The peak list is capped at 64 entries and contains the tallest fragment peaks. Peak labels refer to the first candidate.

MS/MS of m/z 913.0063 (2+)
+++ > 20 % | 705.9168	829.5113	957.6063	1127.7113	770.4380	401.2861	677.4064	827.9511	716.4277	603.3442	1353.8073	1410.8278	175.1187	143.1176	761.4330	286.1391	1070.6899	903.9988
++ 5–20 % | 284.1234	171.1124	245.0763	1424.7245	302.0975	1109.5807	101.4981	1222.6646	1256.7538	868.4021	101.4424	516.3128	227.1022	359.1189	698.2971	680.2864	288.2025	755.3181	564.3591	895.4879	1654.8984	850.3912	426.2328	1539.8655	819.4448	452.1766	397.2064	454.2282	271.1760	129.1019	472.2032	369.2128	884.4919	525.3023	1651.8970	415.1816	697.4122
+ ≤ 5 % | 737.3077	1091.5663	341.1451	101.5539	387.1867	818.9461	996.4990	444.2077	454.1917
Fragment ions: 175.1187 -> y1, 288.2025 -> y2, 401.2861 -> y3, 516.3128 -> y4, 603.3442 -> y5, 716.4277 -> y6, 829.5113 -> y7, 957.6063 -> y8, 1070.6899 -> y9, 1127.7113 -> y10, 564.3591 -> y10^2+, 1256.7538 -> y11, 1353.8073 -> y12, 677.4064 -> y12^2+, 1410.8278 -> y13, 705.9168 -> y13^2+, 1539.8655 -> y14, 770.4380 -> y14^2+, 1654.8984 -> y15, 827.9511 -> y15^2+, 884.4919 -> y16^2+, 171.1124 -> b2, 286.1391 -> b3, 415.1816 -> b4, 472.2032 -> b5, 698.2971 -> b7, 755.3181 -> b8, 868.4021 -> b9, 996.4990 -> b10, 1109.5807 -> b11, 1222.6646 -> b12, 1424.7245 -> b14, 271.1760 -> y2-NH3, 761.4330 -> y14-H2O^2+, 818.9461 -> y15-H2O^2+, 819.4448 -> y15-NH3^2+, 454.1917 -> b5-H2O, 680.2864 -> b7-H2O, 737.3077 -> b8-H2O, 850.3912 -> b9-H2O, 1091.5663 -> b11-H2O, 143.1176 -> a2, 387.1867 -> a4, 444.2077 -> a5, 903.9988 -> p-H2O^2+, 227.1022 -> internal PE, 245.0763 -> internal DE, 284.1234 -> internal EGP, 302.0975 -> internal DEG, 341.1451 -> internal GPEG, 397.2064 -> internal PEGL, 525.3023 -> internal PEGLK
Suggested sequence: GIDEGPEGLKLISDIIR
Certainty: 99%
Modifications: none
Molecular formula: C80H137N21O27
Monoisotopic mass: 1823.9993 Da
Precursor error: -0.7 ppm
Protein: Glycerol-3-phosphate dehydrogenase 1-like protein (GPD1L, Q8N335)
Species: Homo sapiens

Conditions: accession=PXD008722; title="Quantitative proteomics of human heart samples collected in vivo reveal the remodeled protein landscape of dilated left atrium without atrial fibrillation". Taxon: Homo sapiens. Experimental condition: material: right atrium biopsy; clinical group: mitral valve regurgitation; fraction: 3. Protease used: trypsin. Acquisition details: instrument Q Exactive, fragmentation HCD.